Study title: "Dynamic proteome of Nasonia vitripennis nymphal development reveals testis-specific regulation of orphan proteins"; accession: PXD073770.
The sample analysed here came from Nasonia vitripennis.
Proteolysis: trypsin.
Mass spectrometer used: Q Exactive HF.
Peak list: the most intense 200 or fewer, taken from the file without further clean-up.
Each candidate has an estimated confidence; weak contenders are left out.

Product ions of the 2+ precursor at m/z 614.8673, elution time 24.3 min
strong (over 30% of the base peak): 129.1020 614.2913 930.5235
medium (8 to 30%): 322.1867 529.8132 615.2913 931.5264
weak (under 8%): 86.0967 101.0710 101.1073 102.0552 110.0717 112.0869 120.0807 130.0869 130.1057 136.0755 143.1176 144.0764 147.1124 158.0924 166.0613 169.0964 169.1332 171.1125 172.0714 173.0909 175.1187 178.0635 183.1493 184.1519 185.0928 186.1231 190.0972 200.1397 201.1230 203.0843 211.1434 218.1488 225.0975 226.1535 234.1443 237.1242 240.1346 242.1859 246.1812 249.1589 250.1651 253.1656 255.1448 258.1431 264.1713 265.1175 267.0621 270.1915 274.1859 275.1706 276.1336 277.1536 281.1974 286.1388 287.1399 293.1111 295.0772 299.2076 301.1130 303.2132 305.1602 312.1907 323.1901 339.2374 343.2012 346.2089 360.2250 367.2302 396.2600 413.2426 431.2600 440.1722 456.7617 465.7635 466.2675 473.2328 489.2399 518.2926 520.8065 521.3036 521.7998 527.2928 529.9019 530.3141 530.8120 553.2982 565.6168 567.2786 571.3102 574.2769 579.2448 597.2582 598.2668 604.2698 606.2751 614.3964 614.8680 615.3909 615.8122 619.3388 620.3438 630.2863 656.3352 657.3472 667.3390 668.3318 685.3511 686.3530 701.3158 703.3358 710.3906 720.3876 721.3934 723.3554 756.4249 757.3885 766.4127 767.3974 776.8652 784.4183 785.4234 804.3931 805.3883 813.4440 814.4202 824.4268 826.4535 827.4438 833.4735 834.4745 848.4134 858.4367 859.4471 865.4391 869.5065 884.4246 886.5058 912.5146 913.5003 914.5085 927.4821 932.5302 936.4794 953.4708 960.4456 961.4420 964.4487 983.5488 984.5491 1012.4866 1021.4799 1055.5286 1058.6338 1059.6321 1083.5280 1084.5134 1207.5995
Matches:
1) GIKPLTTSANVK	0.99
Modified residues: none; Elemental formula: C54H97N15O17; Monoisotopic mass: 1227.7187 Da; Precursor mass error: +1.1 ppm; Share of listed intensity explained: 61%; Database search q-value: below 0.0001; Observed mass: 1227.720 Da
Peak identities: 86.0967 immonium L/I, 101.1073 immonium K, 129.1020 y1-H2O, 130.0869 y1-NH3, 130.1057 y1-H2O isotope, 143.1176 a2, 147.1124 y1, 171.1125 b2, 183.1493 internal-PL-CO, 184.1519 internal-PL-CO isotope, 211.1434 internal-PL, 226.1535 internal-KP, 242.1859 internal-IK, 246.1812 y2, 281.1974 b3-H2O, 299.2076 b3, 312.1907 internal-PLT, 339.2374 internal-IKP, 343.2012 y3-NH3, 360.2250 y3, 396.2600 b4, 431.2600 y4, 456.7617 y9-H2O++, 465.7635 y9++, 466.2675 y9++ isotope, 518.2926 y5, 520.8065 y10-H2O++, 521.3036 y10-NH3++, 529.8132 y10++, 530.3141 y10++ isotope, 530.8120 y10++ 2nd isotope, 571.3102 internal-PLTTSA, 614.8680 precursor++, 619.3388 y6, 620.3438 y6 isotope, 720.3876 y7, 721.3934 y7 isotope, 833.4735 y8, 834.4745 y8 isotope, 869.5065 b9, 912.5146 y9-H2O, 913.5003 y9-NH3, 914.5085 y9-NH3 isotope, 930.5235 y9, 931.5264 y9 isotope, 932.5302 y9 2nd isotope, 983.5488 b10, 984.5491 b10 isotope